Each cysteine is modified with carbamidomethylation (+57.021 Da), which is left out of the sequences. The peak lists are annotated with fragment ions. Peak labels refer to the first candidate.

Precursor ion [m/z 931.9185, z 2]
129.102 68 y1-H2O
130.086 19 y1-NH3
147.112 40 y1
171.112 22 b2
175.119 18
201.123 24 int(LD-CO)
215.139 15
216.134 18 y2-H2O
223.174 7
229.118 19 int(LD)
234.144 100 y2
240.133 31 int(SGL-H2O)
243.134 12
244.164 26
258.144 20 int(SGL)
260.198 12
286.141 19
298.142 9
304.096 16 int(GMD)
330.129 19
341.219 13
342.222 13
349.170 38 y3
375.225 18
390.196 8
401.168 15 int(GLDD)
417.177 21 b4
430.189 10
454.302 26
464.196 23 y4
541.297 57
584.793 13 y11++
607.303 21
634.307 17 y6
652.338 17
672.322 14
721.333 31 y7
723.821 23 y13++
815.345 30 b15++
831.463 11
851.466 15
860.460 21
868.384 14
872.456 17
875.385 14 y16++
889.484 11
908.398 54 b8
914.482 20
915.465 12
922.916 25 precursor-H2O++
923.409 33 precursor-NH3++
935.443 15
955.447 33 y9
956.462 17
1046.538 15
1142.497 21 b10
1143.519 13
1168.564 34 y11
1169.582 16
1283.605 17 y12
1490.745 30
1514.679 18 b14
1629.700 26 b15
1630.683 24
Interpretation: LGMDYDGRPHSGLDDSK, probability 99%
Modified residues: none
Elemental formula: C77H119N23O29S
Theoretical neutral mass: 1861.8265 Da
Precursor error: -2.2 ppm
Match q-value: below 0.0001

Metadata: The analysed material came from Mus musculus. Experimental condition: material: male germ cells; fraction: fraction 1. Cleaved with trypsin. Fragmentation was carried out by HCD, with Q Exactive HF as the instrument.